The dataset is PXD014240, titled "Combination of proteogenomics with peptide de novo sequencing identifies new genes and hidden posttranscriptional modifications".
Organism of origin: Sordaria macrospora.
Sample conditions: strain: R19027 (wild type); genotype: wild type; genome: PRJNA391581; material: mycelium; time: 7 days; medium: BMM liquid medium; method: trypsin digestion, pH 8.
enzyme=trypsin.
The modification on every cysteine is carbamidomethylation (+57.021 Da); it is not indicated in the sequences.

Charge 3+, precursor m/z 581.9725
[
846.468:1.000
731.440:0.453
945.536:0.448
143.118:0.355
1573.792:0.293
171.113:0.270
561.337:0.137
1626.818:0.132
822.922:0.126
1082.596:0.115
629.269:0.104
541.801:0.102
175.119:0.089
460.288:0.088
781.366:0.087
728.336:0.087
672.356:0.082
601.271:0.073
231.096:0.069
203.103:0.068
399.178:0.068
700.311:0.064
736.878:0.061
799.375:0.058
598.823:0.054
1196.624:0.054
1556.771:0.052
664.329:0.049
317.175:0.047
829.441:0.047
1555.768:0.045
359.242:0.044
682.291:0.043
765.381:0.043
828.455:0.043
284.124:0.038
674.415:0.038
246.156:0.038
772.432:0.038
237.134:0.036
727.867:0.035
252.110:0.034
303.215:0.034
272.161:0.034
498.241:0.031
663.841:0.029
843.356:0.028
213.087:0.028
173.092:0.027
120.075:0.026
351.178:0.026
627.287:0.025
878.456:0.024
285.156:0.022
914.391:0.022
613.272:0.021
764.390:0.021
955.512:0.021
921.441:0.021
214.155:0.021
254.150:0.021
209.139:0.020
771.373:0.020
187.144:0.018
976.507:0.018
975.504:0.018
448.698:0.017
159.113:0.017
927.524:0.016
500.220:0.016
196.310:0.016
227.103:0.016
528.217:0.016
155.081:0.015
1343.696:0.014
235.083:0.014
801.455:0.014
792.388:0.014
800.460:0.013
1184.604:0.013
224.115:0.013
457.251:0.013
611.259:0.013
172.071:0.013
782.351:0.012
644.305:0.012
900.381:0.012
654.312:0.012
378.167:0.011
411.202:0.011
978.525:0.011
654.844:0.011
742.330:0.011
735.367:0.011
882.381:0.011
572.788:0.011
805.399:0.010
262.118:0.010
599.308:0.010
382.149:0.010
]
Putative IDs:
* VATEFNHVN[Deamidated]GLTTIAR | 0.99
Elemental formula: C76H122N22O25; Mass error: +0.3 ppm; Share of listed intensity explained: 78%; Cleavages seen: 15 of 15; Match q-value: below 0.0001; Taxon: Sordaria macrospora; Precursor neutral mass: 1742.896 Da; Stretches of unproven order: none
Annotation: [(175.119, "y1"), (246.156, "y2"), (359.242, "y3"), (460.288, "y4"), (561.337, "y5"), (674.415, "y6"), (731.440, "y7"), (846.468, "y8"), (945.536, "y9"), (1082.596, "y10"), (541.801, "y10^2"), (598.823, "y11^2"), (1343.696, "y12"), (672.356, "y12^2"), (736.878, "y13^2"), (1573.792, "y14"), (822.922, "y15^2"), (171.113, "b2"), (272.161, "b3"), (799.375, "b7"), (828.455, "y8-H2O"), (829.441, "y8-NH3"), (927.524, "y9-H2O"), (663.841, "y12-NH3^2"), (727.867, "y13-H2O^2"), (1556.771, "y14-NH3"), (1626.818, "y15-H2O"), (254.150, "b3-H2O"), (644.305, "b6-H2O"), (781.366, "b7-H2O"), (782.351, "b7-NH3"), (143.118, "a2"), (771.373, "a7"), (155.081, "int. AT-H2O"), (173.092, "int. AT"), (203.103, "int. TT"), (209.139, "int. HV-CO"), (213.087, "int. TE-H2O"), (224.115, "int. NH-CO"), (231.096, "int. TE"), (237.134, "int. HV"), (252.110, "int. NH"), (262.118, "int. FN"), (351.178, "int. NHV"), (378.167, "int. TEF"), (399.178, "int. FNH"), (528.217, "int. EFNH")]